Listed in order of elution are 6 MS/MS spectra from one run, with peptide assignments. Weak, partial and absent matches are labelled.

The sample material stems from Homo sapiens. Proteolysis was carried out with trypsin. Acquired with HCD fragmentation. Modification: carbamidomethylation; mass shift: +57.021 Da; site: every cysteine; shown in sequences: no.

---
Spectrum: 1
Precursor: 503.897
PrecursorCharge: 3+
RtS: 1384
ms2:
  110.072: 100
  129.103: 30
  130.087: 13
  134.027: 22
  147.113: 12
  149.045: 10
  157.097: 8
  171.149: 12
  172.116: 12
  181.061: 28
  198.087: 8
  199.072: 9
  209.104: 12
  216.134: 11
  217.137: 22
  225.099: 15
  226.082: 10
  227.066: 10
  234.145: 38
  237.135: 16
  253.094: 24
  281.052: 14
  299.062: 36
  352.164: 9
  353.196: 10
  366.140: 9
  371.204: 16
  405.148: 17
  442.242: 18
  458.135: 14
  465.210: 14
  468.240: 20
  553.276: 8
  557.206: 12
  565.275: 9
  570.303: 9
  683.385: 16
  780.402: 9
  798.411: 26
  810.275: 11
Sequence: Q(+0.98)DACVHDLQAHSK - 95%
Bond coverage: 8 of 12
From protein: F-box-like/WD repeat-containing protein TBL1Y (TBL1Y, Q9BQ87)
Protein's organism: Homo sapiens
Neutral mass: 1508.669 Da
Fragment matches:
Imm-H	110.072
y1-H2O	129.103
y1-NH3	130.087
y1	147.113
internal AH	209.104
y2-H2O	216.134
internal HS	225.099
b2-H2O	227.066
y2	234.145
internal VH	237.135
internal HD	253.094
internal VHD	352.164
y3-H2O	353.196
y3	371.204
b7-H2O²⁺	405.148
y4	442.242
b4-H2O	458.135
y8²⁺	468.240
y5-NH3	553.276
b5-H2O	557.206
y5	570.303
y6	683.385
y7-H2O	780.402
y7	798.411
b7-NH3	810.275

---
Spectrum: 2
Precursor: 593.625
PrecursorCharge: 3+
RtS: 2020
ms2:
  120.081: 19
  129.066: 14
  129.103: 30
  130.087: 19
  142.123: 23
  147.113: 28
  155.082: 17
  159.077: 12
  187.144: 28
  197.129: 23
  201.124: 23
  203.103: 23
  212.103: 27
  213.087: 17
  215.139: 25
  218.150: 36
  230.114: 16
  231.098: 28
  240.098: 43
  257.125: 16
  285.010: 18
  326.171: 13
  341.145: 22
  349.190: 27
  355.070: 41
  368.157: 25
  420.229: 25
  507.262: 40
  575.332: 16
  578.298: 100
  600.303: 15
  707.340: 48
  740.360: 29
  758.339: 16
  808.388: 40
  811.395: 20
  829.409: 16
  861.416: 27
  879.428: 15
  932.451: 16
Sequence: LTQ(+0.98)QQASAAATEASAMAK - 75% / LTQQQ(+0.98)ASAAATEASAMAK - 15% / LTQQ(+0.98)QASAAATEASAMAK - 10%
From protein: F-box-like/WD repeat-containing protein TBL1Y (TBL1Y, Q9BQ87)
Protein's organism: Homo sapiens
Neutral mass: 1777.853 Da
Fragment matches for the leading candidate:
y1-H2O	129.103
y1-NH3	130.087
y1	147.113
internal AS	159.077
a2	187.144
b2-H2O	197.129
y2-NH3	201.124
internal TQ(+0.98)-CO	203.103
internal ASA-H2O	212.103
internal TQ(+0.98)-H2O	213.087
b2	215.139
y2	218.150
internal ASA	230.114
internal TQ(+0.98)	231.098
internal QQ	257.125
b3-H2O	326.171
y3	349.190
y4	420.229
y5	507.262
y6	578.298
b5	600.303
y7	707.340
b7-H2O	740.360
y8	808.388
b8-H2O	811.395
b8	829.409
y9-H2O	861.416
y9	879.428
y10-H2O	932.451

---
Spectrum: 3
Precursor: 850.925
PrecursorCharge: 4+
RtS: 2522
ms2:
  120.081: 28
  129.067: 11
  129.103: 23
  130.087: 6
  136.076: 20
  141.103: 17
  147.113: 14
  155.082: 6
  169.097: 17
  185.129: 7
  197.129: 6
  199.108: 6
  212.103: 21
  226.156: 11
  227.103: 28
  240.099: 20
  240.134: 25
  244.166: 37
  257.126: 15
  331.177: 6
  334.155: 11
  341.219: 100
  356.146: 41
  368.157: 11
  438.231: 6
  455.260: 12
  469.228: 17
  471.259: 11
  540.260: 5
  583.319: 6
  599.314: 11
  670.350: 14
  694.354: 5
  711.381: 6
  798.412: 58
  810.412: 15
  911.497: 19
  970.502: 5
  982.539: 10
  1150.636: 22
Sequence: LTQQQASAAATEASAMAKAATM(+15.99)TPAAISQQNPPK - 45% / LTQQQASAAATEASAM(+15.99)AKAATMTPAAISQQNPPK - 40%
From protein: F-box-like/WD repeat-containing protein TBL1Y (TBL1Y, Q9BQ87)
Protein's organism: Homo sapiens
Neutral mass: 3399.671 Da
Fragment matches for the leading candidate:
y1-H2O	129.103
y1-NH3	130.087
internal PA-CO	141.103
y1	147.113
internal PA	169.097
internal AI	185.129
b2-H2O	197.129
internal TP	199.108
internal NP	212.103
y2-H2O	226.156
internal PAA	240.134
y2	244.166
internal QQ	257.126
y3	341.219
y4-NH3	438.231
y4	455.260
b4	471.259
y5	583.319
b5	599.314
b6	670.350
y6-NH3	694.354
y6	711.381
y7	798.412
b8-H2O	810.412
y8	911.497
b10	970.502
y9	982.539
y11	1150.636

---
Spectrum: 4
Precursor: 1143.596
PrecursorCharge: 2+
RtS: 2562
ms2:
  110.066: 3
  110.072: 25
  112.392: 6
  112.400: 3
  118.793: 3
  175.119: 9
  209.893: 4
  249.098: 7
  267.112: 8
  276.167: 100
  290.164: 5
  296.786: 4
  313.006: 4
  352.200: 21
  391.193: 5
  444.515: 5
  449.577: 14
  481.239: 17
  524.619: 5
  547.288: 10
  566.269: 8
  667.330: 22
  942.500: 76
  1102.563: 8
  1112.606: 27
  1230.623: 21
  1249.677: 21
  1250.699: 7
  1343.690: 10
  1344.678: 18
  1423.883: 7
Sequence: TLHEWLQQHGIPGLQGVDTR isolated at M+1 - 90%
Bond coverage: 11 of 19
From protein: Multifunctional protein CAD (CAD, P27708)
Protein's organism: Homo sapiens
Neutral mass: 2285.177 Da (M+1 peak)
Fragment matches:
Imm-H	110.072
y1	175.119
internal HE-H2O	249.098
internal HE	267.112
y2	276.167
b3	352.200
y3	391.193
b4	481.239
y5	547.288
b5	667.330
y9	942.500
y11	1112.606
b10	1230.623
y12	1249.677
b11	1343.690

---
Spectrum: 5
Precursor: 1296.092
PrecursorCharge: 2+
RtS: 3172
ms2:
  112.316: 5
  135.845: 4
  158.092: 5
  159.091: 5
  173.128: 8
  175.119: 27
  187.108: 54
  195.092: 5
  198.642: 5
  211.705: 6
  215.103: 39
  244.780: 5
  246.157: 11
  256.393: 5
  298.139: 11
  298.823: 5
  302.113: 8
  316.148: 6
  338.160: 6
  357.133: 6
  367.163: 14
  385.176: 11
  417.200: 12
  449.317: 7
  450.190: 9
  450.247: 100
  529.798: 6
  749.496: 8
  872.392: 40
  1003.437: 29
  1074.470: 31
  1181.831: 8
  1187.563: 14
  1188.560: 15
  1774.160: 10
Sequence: DVTSLDWNSDGTLLAMGSYDGFAR - 90%
Bond coverage: 9 of 23
From protein: F-box-like/WD repeat-containing protein TBL1Y (TBL1Y, Q9BQ87)
Protein's organism: Homo sapiens
Neutral mass: 2590.169 Da
Fragment matches:
y1-NH3	158.092
Imm-W	159.091
y1	175.119
a2	187.108
b2	215.103
y2	246.157
b3-H2O	298.139
internal DW	302.113
b3	316.148
b4-H2O	385.176
internal TSLD	417.200
y4	450.247
y8	872.392
y9	1003.437
y10	1074.470
y11	1187.563
y11 M+1	1188.560

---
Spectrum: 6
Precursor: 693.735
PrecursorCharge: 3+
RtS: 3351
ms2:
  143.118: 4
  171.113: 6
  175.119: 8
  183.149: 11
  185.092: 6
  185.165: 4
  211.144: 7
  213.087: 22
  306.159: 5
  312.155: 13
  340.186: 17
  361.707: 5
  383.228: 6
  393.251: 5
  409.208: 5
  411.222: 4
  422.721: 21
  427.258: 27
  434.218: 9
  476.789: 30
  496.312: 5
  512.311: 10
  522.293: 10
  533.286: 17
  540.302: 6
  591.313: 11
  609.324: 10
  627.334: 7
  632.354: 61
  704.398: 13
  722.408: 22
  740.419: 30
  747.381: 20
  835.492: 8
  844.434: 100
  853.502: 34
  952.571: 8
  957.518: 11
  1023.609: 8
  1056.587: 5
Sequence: PIESLSLIVAVIPDVVQMR - 99%
Bond coverage: 16 of 18
From protein: F-box-like/WD repeat-containing protein TBL1Y (TBL1Y, Q9BQ87)
Protein's organism: Homo sapiens
Neutral mass: 2078.183 Da
Fragment matches:
internal VA-CO	143.118
internal VA	171.113
y1	175.119
a2	183.149
internal PD-CO	185.092
b2	211.144
internal PD	213.087
y2	306.159
internal PDV	312.155
b3	340.186
b4-H2O	409.208
internal PDVV	411.222
y7²⁺	422.721
y3	434.218
a5	512.311
b5-H2O	522.293
y4	533.286
b5	540.302
b6-H2O	609.324
b6	627.334
y5	632.354
b7-H2O	722.408
b7	740.419
y6	747.381
b8-H2O	835.492
y7	844.434
b8	853.502
b9	952.571
y8	957.518
b10	1023.609
y9	1056.587